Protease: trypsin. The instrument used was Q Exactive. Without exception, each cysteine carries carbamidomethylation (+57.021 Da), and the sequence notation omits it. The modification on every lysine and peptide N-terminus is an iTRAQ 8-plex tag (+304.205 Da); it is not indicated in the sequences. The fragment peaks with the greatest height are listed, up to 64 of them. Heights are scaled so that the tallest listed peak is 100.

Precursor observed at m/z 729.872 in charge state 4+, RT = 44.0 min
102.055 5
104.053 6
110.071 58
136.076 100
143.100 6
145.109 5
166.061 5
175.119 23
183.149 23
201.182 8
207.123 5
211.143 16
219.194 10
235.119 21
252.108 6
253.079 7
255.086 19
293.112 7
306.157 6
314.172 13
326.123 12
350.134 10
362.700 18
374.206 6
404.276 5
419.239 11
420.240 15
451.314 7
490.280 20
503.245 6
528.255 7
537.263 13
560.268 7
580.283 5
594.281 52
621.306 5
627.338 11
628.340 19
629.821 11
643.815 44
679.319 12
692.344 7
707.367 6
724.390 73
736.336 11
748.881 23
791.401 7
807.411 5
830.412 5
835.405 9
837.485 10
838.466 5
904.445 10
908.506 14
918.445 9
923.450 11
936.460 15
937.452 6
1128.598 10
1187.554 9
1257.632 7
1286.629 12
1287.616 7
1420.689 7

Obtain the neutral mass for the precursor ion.
It is 2915.459 Da, since (m/z − 1.00728) × 4 gives that value.

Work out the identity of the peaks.
y1 +R at 175.119 | y2 +M at 306.157 | y3 +I at 419.239 | y4 +A at 490.280 | y5 +H at 627.338 | y5++ at 314.172 | y6 +P at 724.390 | y6++ at 362.700 | y7 +L at 837.485 | y8 +A at 908.506 | y10 +GY at 1128.598 | y11 +E at 1257.632 | y12 +Y at 1420.689 | b1 +D at 420.240 | b4 +SGD at 679.319 | b5 +G at 736.336 | b6 +V at 835.405 | b7 +T at 936.460 | b8++ +H at 537.263 | b9 +N at 1187.554 | b9++ at 594.281 | b10 +V at 1286.629 | b10++ at 643.815 | b11++ +P at 692.344 | b12++ +I at 748.881 | b13++ +Y at 830.412 | b15++ +EG at 923.450 | y6-NH3 at 707.367 | y14-NH3++ at 807.411 | b7-H2O at 918.445 | b8-H2O++ at 528.255 | internal-PI-CO at 183.149 | internal-PH-CO at 207.123 | internal-PI at 211.143 | internal-PH at 235.119 | internal-HN at 252.108 | internal-YE at 293.112 | internal-YEG at 350.134 | internal-PIY at 374.206 | internal-PIYE at 503.245 | internal-PIYEG at 560.268 | immonium E at 102.055 | immonium M at 104.053 | immonium H at 110.071 | immonium Y at 136.076

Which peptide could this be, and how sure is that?
DSGDGVTHNVPIYEGYALPHAIMR
Confidence: 0.99
Lower-ranked matches: none close

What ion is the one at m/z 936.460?
Ion b7 is the peak at m/z 936.460: the first 7 residues (DSGDGVT), charge 1+.

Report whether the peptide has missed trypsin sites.
No.

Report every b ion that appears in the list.
b1, b4, b5, b6, b7, b8, b9, b10, b11, b12, b13 and b15.

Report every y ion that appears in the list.
y1, y2, y3, y4, y5, y6, y7, y8, y10, y11 and y12.